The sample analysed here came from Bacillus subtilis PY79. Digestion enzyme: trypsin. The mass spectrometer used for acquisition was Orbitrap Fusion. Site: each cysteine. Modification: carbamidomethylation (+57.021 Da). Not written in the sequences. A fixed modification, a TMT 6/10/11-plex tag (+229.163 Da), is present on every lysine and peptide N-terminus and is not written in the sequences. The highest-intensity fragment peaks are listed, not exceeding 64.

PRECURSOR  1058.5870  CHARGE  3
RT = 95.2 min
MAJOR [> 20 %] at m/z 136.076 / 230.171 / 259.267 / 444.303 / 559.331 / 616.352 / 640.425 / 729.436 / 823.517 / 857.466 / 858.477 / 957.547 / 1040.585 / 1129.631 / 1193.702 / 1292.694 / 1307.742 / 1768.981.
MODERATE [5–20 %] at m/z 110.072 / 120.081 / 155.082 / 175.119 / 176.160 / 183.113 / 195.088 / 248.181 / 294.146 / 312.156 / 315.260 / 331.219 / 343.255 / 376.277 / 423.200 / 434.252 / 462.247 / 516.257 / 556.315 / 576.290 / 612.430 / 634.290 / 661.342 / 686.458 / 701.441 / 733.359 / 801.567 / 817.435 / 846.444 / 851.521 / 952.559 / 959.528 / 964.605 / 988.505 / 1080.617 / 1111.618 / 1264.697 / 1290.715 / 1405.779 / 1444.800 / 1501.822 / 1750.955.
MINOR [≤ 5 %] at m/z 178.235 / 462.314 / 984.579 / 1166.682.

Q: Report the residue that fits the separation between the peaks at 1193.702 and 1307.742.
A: The match is asparagine (N): gap 114.040, residue mass 114.043.

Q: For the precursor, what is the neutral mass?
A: From (m/z − 1.00728) × 3 we get 3172.739 Da.

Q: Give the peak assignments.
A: y1 at 175.119, y6 at 686.458, y7 at 823.517, y8 at 952.559, y9 at 1080.617, y10 at 1193.702, y11 at 1307.742, y12 at 1444.800, y13 at 1501.822, y16 at 1768.981, b1 at 343.255, b2 at 444.303, b3 at 559.331, b4 at 616.352, b5 at 729.436, b6 at 858.477, b7 at 957.547, b9 at 1129.631, b10 at 1292.694, b11 at 1405.779, y11-NH3 at 1290.715, b8-H2O at 1040.585, a1 at 315.260, a5 at 701.441, a10 at 1264.697, int(PG) at 155.082, int(GH) at 195.088, int(PGIGH) at 462.247, int(PGIGHN) at 576.290, imm(H) at 110.072, imm(Y) at 136.076, tag ion at 230.171

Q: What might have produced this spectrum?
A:
* LTN(+0.98)GIEVTAYIPGIGHNLQEHSVVLIR | very high

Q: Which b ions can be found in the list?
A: b1, b2, b3, b4, b5, b6, b7, b9, b10 and b11.